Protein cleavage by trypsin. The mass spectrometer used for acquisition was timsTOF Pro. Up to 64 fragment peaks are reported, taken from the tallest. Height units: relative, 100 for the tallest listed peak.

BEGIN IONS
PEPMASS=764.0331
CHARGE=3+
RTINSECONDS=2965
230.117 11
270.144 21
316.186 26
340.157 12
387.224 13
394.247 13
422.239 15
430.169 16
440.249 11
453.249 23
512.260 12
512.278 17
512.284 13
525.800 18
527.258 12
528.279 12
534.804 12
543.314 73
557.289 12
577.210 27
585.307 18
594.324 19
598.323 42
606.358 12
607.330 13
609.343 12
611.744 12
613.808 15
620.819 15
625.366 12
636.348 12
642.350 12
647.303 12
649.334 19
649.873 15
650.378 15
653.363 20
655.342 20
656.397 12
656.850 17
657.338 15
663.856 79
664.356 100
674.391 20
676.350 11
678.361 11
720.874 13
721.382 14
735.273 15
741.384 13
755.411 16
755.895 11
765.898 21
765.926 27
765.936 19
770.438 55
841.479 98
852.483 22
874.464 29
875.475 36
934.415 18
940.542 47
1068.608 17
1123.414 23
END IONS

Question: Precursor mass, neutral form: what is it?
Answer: 2289.077 Da = 3 × (m/z − 1.00728).

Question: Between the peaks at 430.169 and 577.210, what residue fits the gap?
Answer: A residue mass of 147.035, that of methionine (M) with oxidation, matches the observed gap of 147.041.

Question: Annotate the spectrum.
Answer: 430.169 is b3, 525.800 is y10-H2O++, 534.804 is y10++, 543.314 is y5, 577.210 is b4, 656.397 is y6, 735.273 is b6, 770.438 is y7, 841.479 is y8, 940.542 is y9, 1068.608 is y10, 1123.414 is b9

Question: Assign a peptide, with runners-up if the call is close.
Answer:
* NEWM(ox)GTSWDVQVANLPEAVK | very high, 99%

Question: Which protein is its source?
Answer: Putative beta-lactamase-inhibitor-like PepSY-like domain-containing protein (E1I98_17580, A0A4R4GDZ2), residues 219 to 238; the same sequence is also encoded elsewhere (other genes: 5).

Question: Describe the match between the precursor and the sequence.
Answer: That is an error of +1.7 ppm, since the calculated m/z is 764.0318.

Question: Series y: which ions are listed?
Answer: y5, y6, y7, y8, y9 and y10.